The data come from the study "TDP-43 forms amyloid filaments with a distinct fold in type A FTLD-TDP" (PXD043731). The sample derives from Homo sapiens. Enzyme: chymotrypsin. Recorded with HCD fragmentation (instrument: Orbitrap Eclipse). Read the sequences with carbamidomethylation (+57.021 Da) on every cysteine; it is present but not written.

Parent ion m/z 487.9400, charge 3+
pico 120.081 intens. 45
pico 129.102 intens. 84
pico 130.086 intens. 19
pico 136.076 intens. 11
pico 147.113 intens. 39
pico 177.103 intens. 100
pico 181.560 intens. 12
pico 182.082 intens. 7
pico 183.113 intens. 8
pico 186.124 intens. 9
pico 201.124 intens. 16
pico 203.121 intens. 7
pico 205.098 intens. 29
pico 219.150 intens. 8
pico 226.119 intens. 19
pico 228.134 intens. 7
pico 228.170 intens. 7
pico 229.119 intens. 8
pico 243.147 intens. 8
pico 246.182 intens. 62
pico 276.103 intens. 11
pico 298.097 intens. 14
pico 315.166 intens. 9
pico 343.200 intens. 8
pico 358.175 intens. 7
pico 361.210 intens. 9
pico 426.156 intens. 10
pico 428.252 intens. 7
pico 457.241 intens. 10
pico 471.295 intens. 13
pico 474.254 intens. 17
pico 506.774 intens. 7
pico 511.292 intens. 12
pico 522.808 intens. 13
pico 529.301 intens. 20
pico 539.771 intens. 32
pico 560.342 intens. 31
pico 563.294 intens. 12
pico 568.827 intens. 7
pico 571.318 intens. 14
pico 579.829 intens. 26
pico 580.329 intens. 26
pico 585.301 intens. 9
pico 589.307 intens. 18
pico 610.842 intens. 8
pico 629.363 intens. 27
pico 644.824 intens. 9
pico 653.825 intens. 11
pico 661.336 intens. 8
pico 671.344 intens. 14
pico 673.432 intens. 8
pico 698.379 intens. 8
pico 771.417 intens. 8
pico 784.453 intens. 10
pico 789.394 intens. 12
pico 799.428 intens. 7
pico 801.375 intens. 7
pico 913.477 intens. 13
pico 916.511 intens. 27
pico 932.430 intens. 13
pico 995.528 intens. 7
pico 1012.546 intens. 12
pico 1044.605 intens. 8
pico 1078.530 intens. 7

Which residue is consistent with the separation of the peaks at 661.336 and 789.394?
That is a gap of 128.058, so it matches glutamine (Q) (residue mass 128.059).

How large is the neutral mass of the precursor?
1460.798 Da [(m/z − 1.00728) × 3].

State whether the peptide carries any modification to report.
No modifications to list.

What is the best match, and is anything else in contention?
GFVNKDQIAKDVK, probability 0.99

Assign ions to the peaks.
147.11: y1+, 246.18: y2+, 361.21: y3+, 560.34: y5+, 673.43: y6+, 916.51: y8+, 1044.61: y9+, 522.81: y9++, 579.83: y10++, 629.36: y11++, 205.10: b2+, 661.34: b6+, 789.39: b7+, 129.10: y1-H2O+, 130.09: y1-NH3+, 228.17: y2-H2O+, 343.20: y3-H2O+, 471.30: y4-H2O+, 784.45: y7-NH3+, 571.32: y10-NH3++, 177.10: a2+, 243.15: int NK, 315.17: int AKD, 358.18: int NKD, 428.25: int IAKD, 457.24: int VNKD, 120.08: Imm-F, 580.33: y10++ 13C